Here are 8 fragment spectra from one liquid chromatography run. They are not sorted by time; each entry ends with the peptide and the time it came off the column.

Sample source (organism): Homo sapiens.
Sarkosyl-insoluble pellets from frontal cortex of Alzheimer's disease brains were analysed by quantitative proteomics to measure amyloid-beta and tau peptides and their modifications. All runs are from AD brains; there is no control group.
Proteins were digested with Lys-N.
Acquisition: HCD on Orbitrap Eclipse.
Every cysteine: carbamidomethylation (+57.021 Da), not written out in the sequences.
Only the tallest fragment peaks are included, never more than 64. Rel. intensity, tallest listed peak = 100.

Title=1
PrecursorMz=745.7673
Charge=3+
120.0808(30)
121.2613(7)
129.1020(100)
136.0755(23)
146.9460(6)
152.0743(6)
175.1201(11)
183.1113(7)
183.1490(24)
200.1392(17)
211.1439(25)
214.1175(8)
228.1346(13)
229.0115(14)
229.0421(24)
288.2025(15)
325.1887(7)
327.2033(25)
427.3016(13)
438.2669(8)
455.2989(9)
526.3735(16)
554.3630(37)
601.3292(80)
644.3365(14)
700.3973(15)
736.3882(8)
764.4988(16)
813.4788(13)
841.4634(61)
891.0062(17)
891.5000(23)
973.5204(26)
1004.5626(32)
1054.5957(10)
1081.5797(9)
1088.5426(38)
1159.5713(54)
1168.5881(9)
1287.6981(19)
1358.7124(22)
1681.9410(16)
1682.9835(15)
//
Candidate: KVNIVPLIAKADCLVPSEIR
Assignment confidence: very high
Peak assignments: 175.12 y1, 288.20 y2, 601.33 y5, 700.40 y6, 813.48 y7, 973.52 y8, 1088.54 y9, 1159.57 y10, 1287.70 y11, 644.34 y11++, 1358.71 y12, 736.39 y13++, 1681.94 y15, 841.46 y15++, 891.01 y16++, 1004.56 y18++, 455.30 b4, 554.36 b5, 764.50 b7, 211.14 b2-NH3, 325.19 b3-NH3, 438.27 b4-NH3, 427.30 a4, 526.37 a5, 200.14 AK internal, 214.12 VN internal, 228.13 NI internal, 327.20 VNI internal, 891.50 y16++ 13C
RT: 87.7 min

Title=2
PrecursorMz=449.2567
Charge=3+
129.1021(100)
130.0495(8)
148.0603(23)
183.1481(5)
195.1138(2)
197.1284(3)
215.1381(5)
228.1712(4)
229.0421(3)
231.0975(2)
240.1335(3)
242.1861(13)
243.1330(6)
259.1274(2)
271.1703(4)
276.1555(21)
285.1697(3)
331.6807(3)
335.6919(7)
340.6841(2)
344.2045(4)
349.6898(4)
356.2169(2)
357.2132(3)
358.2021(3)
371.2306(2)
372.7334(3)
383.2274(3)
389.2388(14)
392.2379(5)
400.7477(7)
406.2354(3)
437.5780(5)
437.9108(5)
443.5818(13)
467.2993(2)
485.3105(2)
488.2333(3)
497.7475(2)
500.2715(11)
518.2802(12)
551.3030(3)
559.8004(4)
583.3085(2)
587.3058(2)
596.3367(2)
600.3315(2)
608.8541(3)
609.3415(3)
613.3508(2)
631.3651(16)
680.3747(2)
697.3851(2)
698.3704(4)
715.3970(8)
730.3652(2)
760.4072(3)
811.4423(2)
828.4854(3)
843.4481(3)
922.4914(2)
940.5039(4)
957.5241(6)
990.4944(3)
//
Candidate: KVKETELELKE
Assignment confidence: very high
Peak assignments: 148.06 y1, 276.16 y2, 389.24 y3, 518.28 y4, 631.37 y5, 760.41 y6, 990.49 y8, 559.80 y9++, 228.17 b2, 485.31 b4, 715.40 b6, 358.20 b6++, 828.49 b7, 957.52 b8, 130.05 y1-H2O, 259.13 y2-NH3, 371.23 y3-H2O, 500.27 y4-H2O, 613.35 y5-H2O, 843.45 y7-H2O, 600.33 y10-H2O++, 467.30 b4-H2O, 285.17 b5-NH3++, 697.39 b6-H2O, 698.37 b6-NH3, 349.69 b6-NH3++, 406.24 b7-NH3++, 940.50 b8-NH3, 443.58 prec-NH3+++, 215.14 EL-CO internal, 231.10 ET internal, 242.19 LK internal, 243.13 EL internal, 356.22 LEL internal, 357.21 VKE internal, 488.23 KETE internal
RT: 27.3 min

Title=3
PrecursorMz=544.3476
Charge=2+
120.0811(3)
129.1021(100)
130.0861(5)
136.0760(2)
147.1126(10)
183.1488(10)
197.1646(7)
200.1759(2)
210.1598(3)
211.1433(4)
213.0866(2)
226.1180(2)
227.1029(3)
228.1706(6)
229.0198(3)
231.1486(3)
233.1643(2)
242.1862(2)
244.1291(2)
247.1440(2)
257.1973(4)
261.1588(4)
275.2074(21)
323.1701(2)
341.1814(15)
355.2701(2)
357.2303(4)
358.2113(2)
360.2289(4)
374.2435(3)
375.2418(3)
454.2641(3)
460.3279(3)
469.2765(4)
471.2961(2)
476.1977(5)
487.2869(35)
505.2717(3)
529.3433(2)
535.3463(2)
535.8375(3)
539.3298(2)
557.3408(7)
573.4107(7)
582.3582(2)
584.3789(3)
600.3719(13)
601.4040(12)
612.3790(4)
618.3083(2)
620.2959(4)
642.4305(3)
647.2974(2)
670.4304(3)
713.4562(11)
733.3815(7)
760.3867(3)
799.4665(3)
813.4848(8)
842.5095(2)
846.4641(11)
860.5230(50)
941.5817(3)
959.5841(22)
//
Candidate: KVFLLPDKK
Assignment confidence: very high
Peak assignments: 147.11 y1, 275.21 y2, 487.29 y4, 600.37 y5, 713.46 y6, 357.23 y6++, 860.52 y7, 959.58 y8, 228.17 b2, 375.24 b3, 601.40 b5, 813.48 b7, 941.58 b8, 471.30 b8++, 129.10 y1-H2O, 130.09 y1-NH3, 257.20 y2-H2O, 469.28 y4-H2O, 582.36 y5-H2O, 842.51 y7-H2O, 210.16 b2-H2O, 211.14 b2-NH3, 358.21 b3-NH3, 584.38 b5-NH3, 200.18 a2, 573.41 a5, 535.35 prec-H2O++, 535.84 prec-NH3++, 213.09 PD internal, 233.16 FL-CO internal, 244.13 DK internal, 247.14 VF internal, 261.16 FL internal, 341.18 PDK internal, 360.23 VFL internal, 374.24 FLL internal, 454.26 LPDK internal, 120.08 F immonium
Probable second peptide in the scan: KLILDSARAT, 2+, precursor 544.33. Ions: 242.19 b2, 355.27 b3, 505.27 y5, 620.30 y6, 733.38 y7, 846.46 y8
RT: 34.3 min

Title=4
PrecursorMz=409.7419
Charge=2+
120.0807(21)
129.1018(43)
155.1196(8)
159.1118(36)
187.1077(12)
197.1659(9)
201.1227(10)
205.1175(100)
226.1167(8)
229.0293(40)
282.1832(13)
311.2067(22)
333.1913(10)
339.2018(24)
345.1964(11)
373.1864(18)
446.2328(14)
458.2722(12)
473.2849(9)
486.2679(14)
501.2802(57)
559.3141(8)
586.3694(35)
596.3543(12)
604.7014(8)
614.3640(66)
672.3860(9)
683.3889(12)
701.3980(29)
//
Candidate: KFGPALSV
Assignment confidence: very high
Peak assignments: 205.12 y2, 333.19 b3, 501.28 b5, 614.36 b6, 701.40 b7, 187.11 y2-H2O, 596.35 b6-H2O, 683.39 b7-H2O, 473.28 a5, 586.37 a6, 201.12 LS internal, 226.12 GPA internal, 339.20 GPAL internal, 373.19 FGPA internal, 120.08 F immonium
RT: 56.9 min

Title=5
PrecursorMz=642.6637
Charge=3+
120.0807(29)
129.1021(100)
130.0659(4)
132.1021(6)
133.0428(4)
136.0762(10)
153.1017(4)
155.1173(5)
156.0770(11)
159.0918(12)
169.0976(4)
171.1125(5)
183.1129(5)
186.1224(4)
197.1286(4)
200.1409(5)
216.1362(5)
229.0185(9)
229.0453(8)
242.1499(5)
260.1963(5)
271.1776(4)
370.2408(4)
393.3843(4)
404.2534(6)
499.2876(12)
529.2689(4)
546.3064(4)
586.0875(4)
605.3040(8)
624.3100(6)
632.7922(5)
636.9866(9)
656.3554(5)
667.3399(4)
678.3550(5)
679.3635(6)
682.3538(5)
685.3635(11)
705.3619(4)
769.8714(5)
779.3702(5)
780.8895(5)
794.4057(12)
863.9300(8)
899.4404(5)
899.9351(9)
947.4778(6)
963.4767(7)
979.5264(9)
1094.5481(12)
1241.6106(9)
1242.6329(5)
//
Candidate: KAAVEWFDGKDFQGSKL
Assignment confidence: very high
Peak assignments: 132.10 y1, 260.20 y2, 404.25 y4, 794.41 y7, 979.53 y9, 1094.55 y10, 1241.61 y11, 863.93 y15++, 899.44 y16++, 200.14 b2, 271.18 b3, 370.24 b4, 499.29 b5, 685.36 b6, 947.48 b8, 624.31 b11++, 769.87 y13-H2O++, 183.11 b2-NH3, 636.99 prec-NH3+++, 242.15 AAV internal, 120.08 F immonium, 159.09 W immonium, 899.94 y16++ 13C
RT: 66.6 min

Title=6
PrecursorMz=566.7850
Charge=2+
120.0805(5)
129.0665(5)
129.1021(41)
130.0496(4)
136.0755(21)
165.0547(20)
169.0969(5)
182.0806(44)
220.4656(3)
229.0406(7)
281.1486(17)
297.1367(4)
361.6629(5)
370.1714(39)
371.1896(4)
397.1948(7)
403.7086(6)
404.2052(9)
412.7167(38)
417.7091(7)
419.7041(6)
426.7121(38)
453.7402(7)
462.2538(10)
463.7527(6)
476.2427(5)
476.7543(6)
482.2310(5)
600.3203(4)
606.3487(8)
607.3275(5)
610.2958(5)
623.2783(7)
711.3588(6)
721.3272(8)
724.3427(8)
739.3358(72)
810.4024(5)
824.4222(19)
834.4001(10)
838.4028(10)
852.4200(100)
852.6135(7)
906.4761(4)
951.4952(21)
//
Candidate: KTDHGAEIVY
Assignment confidence: very high
Peak assignments: 182.08 y1, 281.15 y2, 482.23 b4, 610.30 b6, 739.34 b7, 370.17 b7++, 852.42 b8, 426.71 b8++, 951.50 b9, 476.24 b9++, 297.14 b6-NH3++, 721.33 b7-H2O, 361.66 b7-NH3++, 834.40 b8-H2O, 417.71 b8-H2O++, 824.42 a8, 129.07 GA internal, 371.19 GAEI internal, 136.08 Y immonium
RT: 30.6 min

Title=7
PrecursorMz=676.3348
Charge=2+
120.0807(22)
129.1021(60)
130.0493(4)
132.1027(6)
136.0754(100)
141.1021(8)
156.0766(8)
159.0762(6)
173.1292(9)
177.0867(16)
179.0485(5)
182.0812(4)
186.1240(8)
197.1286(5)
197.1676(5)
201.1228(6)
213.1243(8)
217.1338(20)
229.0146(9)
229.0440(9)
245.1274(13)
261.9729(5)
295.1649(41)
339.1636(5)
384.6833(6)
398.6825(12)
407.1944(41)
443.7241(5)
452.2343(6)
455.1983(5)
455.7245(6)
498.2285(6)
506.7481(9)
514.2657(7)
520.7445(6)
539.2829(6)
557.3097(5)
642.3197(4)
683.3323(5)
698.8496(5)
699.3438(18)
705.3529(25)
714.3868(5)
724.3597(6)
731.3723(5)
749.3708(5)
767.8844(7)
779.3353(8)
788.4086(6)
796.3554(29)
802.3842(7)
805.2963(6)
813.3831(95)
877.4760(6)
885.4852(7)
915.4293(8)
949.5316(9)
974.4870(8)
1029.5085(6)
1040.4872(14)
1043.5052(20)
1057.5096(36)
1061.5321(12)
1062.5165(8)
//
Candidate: KQEQANNPFYI
Assignment confidence: very high
Peak assignments: 132.10 y1, 295.16 y2, 539.28 y4, 514.27 b4, 699.34 b6, 813.38 b7, 407.19 b7++, 455.72 b8++, 1057.51 b9, 796.36 b7-NH3, 398.68 b7-NH3++, 1040.49 b9-NH3, 520.74 b9-NH3++, 1029.51 a9, 217.13 PF-CO internal, 245.13 PF internal, 120.08 F immonium, 136.08 Y immonium
RT: 64.2 min

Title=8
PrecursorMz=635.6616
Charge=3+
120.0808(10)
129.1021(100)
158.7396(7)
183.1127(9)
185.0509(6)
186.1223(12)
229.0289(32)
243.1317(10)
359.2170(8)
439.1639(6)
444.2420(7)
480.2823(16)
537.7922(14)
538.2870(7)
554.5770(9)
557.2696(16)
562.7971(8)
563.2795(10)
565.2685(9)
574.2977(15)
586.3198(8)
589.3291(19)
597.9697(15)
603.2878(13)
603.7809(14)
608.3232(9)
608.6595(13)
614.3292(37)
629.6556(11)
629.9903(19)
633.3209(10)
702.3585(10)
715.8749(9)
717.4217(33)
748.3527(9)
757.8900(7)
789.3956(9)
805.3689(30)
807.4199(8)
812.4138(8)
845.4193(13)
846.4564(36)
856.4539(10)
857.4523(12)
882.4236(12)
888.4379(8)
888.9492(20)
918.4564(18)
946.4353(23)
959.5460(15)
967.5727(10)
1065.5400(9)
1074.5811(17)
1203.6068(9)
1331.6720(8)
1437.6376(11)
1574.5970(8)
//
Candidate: KAQM(+15.99)VQEDLEKTRAEL
Assignment confidence: very high
Peak assignments: 589.33 y5, 717.42 y6, 359.22 y6++, 846.46 y7, 959.55 y8, 480.28 y8++, 1074.58 y9, 537.79 y9++, 1203.61 y10, 1331.67 y11, 715.87 y12++, 789.40 y13++, 888.95 y15++, 574.30 b5, 702.36 b6, 946.44 b8, 243.13 y2-H2O, 183.11 b2-NH3, 557.27 b5-NH3, 882.42 b8-CH4SO, 614.33 prec-CH4SO+++, 629.66 prec-H2O+++, 629.99 prec-NH3+++
RT: 44.5 min